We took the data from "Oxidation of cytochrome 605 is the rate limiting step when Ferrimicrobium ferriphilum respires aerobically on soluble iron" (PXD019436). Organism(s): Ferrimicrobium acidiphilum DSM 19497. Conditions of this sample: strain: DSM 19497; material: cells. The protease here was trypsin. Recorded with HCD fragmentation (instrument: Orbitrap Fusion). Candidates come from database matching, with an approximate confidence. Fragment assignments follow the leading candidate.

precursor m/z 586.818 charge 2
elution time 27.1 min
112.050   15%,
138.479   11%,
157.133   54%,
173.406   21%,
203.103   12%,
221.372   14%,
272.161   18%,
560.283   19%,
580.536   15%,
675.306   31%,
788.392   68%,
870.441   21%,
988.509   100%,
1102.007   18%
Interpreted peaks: a2 157.133; b3 272.161; y4 560.283; y5 675.306; y6 788.392; y8 988.509
Candidate: AISLLDQQER
Confidence: near certain
Mods: none; Formula: C49H85N15O18; Calculated mass: 1171.6197 Da; Share of listed intensity explained: 69%; Cleavages seen: 5 of 9; From protein: Uncharacterized protein (FEAC_18150, A0A0D8FT46); Measured neutral mass: 1171.621 Da; Residues whose order the peaks leave open: A1-I2, Q7-R10